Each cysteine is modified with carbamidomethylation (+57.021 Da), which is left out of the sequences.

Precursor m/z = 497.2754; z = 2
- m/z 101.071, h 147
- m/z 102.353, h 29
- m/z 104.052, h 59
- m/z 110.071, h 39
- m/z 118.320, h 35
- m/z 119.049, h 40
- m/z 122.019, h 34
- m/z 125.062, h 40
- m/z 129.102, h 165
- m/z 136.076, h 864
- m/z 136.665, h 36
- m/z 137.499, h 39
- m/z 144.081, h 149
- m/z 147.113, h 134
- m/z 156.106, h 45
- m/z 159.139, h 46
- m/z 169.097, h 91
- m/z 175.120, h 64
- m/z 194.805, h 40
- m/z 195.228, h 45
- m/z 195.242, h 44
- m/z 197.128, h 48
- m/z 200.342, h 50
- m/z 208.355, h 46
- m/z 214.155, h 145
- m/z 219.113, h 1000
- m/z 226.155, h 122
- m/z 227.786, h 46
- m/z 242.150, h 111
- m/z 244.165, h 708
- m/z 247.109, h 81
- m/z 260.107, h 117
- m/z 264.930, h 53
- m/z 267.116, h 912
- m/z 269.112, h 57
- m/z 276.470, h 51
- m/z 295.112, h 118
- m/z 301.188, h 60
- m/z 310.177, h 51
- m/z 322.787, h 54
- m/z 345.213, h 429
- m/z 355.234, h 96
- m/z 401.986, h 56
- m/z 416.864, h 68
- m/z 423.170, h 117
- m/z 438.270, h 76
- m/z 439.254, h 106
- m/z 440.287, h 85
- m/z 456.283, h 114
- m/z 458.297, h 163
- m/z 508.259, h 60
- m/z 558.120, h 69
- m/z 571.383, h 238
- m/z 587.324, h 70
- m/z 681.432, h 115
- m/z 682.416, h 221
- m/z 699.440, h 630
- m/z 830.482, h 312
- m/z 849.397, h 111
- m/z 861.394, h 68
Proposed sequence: YMQIITPK, 0.99
Modified residues: none | Molecular formula: C46H76N10O12S | Explained intensity: 66% | Cleavages seen: 7 of 7 | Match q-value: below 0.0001 | Protein's organism: Flavobacterium johnsoniae | Precursor neutral mass: 992.536 Da
Explained peaks: immonium Q at 101.071 | immonium M at 104.052 | y1-H2O at 129.102 | immonium Y at 136.076 | y1 at 147.113 | internal QI-CO at 214.155 | y2-H2O at 226.155 | internal QI at 242.150 | y2 at 244.165 | internal MQ at 260.107 | a2 at 267.116 | b2 at 295.112 | y3 at 345.213 | internal QII at 355.234 | b3 at 423.170 | y4-H2O at 440.287 | internal QIIT at 456.283 | y4 at 458.297 | y5 at 571.383 | y6-H2O at 681.432 | y6-NH3 at 682.416 | y6 at 699.440 | y7 at 830.482

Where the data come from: Sample from Flavobacterium johnsoniae UW101. Conditions of this sample: strain: UW101; extract: SDS-PAGE gel bands, trypsin digest. The protease here was trypsin. Instrument for these spectra: Orbitrap Fusion Lumos.